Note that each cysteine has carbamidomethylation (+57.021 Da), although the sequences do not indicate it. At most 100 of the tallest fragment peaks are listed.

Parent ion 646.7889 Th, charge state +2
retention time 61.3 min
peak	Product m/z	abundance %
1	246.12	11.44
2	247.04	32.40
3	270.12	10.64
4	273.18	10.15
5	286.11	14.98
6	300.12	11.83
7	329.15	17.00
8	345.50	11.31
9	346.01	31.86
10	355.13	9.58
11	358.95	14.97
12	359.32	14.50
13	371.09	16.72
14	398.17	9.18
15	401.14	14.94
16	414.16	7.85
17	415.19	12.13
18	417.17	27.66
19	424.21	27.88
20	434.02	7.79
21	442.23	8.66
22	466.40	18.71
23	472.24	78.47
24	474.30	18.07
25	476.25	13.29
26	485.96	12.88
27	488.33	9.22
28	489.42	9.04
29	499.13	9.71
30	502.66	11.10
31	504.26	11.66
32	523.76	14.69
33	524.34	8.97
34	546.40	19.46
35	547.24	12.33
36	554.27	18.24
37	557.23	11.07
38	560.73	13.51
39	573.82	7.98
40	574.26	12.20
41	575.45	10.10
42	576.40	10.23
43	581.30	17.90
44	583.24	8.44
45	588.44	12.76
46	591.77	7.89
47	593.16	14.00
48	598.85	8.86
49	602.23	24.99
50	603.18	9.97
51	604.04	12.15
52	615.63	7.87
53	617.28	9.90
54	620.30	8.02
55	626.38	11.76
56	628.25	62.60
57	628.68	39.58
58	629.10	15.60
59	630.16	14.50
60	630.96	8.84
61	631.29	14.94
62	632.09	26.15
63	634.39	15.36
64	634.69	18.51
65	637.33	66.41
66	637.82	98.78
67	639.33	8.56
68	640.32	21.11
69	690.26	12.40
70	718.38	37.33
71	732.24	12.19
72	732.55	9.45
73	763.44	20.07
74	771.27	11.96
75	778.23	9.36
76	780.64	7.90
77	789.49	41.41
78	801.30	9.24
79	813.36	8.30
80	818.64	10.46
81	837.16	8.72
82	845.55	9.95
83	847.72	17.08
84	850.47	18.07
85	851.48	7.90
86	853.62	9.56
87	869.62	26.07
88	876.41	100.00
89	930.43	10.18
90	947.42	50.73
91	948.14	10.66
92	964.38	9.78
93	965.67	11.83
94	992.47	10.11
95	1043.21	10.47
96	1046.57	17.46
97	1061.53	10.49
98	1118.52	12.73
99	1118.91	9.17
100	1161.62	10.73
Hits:
1. MDVASADEELGR (99%)
Theoretical neutral mass: 1291.5714 Da
Precursor mass error: -6.3 ppm
Bonds covered: 10 of 11
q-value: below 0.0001
Organism: Prymnesium parvum
Precursor neutral mass: 1291.563 Da
What each peak is: 247.04 (b2), 346.01 (b3), 417.17 (b4), 474.30 (y4), 476.25 (a5), 504.26 (b5), 523.76 (y10 2+), 557.23 (b6-H2O), 581.30 (y11 2+), 637.82 (p-H2O 2+), 690.26 (b7), 718.38 (y6), 789.49 (y7), 801.30 (b8-H2O), 876.41 (y8), 930.43 (y9-NH3 or b9-H2O), 947.42 (y9), 1046.57 (y10), 1061.53 (b10), 1118.52 (b11), 1161.62 (y11)

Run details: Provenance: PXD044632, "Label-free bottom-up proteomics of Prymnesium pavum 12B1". This one is from Prymnesium parvum. The sample: strain: 12B1; material: lyophilized cell pellet; extract: tryptic peptides (urea/SDS lysate). Proteins were subjected to digestion with trypsin. Precursors were fragmented using CID; instrument: Orbitrap Fusion. Expect fragment mass errors of up to 0.5 m/z.